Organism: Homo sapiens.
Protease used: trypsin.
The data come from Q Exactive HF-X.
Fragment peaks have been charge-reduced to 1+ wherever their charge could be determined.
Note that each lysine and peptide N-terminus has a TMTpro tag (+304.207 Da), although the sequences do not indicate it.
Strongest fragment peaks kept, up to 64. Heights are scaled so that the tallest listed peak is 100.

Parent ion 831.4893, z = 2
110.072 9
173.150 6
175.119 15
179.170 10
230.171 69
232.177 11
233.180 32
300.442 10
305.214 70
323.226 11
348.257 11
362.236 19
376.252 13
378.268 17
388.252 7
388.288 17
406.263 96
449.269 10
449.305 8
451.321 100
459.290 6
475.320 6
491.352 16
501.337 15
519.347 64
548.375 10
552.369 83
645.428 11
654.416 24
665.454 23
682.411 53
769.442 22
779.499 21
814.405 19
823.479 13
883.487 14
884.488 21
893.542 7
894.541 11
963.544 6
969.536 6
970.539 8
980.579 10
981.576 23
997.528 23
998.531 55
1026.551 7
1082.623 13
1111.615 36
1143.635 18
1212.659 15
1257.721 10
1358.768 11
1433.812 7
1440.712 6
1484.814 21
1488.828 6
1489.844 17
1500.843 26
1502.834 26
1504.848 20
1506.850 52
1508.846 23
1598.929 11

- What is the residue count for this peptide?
  Length: 9 residues.

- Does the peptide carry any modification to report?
  No modifications to list.

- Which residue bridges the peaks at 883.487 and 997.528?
  A difference of 114.041 is observed; it matches asparagine (N), residue mass 114.043.

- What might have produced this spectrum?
  TLYSNNITK
Estimated confidence: 99%

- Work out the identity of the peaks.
  tag ion: 305.214
a1: 378.268
b1: 406.263
y1: 451.321
a2: 491.352
b2-18: 501.337
b2: 519.347
y2: 552.369
a3: 654.416
y3: 665.454
b3: 682.411
b4: 769.442
y4: 779.499
b5: 883.487
y5: 893.542
y6-17: 963.544
a6: 969.536
y6: 980.579
b6: 997.528
y7: 1143.635

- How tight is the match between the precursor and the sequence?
  m/z calculated: 831.4895. Resulting error: -0.3 ppm.

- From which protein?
  NAD(P) transhydrogenase, mitochondrial (NNT, Q13423), residues 386 to 394.